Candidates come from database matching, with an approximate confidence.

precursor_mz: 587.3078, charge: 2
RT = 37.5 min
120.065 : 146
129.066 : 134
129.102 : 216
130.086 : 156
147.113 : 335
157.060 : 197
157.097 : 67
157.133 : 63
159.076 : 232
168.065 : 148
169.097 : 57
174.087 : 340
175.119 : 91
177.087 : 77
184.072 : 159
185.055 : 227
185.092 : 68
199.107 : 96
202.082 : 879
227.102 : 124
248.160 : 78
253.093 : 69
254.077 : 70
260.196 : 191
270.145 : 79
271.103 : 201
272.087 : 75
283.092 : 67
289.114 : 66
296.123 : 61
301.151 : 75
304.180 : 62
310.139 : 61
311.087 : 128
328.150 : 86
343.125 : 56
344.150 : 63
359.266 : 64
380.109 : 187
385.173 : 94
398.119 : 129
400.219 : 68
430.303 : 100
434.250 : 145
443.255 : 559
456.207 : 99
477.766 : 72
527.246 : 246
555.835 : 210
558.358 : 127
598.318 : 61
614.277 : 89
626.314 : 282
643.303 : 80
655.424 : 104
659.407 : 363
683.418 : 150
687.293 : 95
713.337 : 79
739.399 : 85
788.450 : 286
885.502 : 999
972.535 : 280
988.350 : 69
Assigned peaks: {"y1-H2O": 129.102, "y1-NH3": 130.086, "y1": 147.113, "internal SP-CO": 157.097, "a2": 174.087, "b2-H2O": 184.072, "b2-NH3": 185.055, "internal SP": 185.092, "internal PE-CO": 199.107, "b2": 202.082, "internal PE": 227.102, "y2": 260.196, "b3-H2O": 271.103, "b3-NH3": 272.087, "b3": 289.114, "internal TQA": 301.151, "internal PET-H2O": 310.139, "internal PET": 328.150, "y3": 359.266, "internal TQAV": 400.219, "y4": 430.303, "y8-H2O²⁺": 434.250, "y8²⁺": 443.255, "internal PETQ": 456.207, "y9-H2O²⁺": 477.766, "internal PETQA": 527.246, "y5": 558.358, "internal PETQAV": 626.314, "y6": 659.407, "y7": 788.450, "y8": 885.502, "y9": 972.535}
Candidate: NSSPETQAVLK
Confidence: 99%
Calculated mass: 1172.6037 Da | Share of listed intensity explained: 68% | Cleavages seen: 9 of 10 | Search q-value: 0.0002 | From protein: Plasma membrane-associated cation-binding protein 1 (AXG93_4698s1220, A0A176VJD4) | Position in protein: 59-69 | Taxon: Marchantia polymorpha | Neutral mass: 1172.601 Da | Residues the ladder does not order: N1-S2

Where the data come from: Sample from Marchantia polymorpha. Protease for the digest: trypsin. Instrument: Orbitrap Exploris 480; fragmentation: HCD.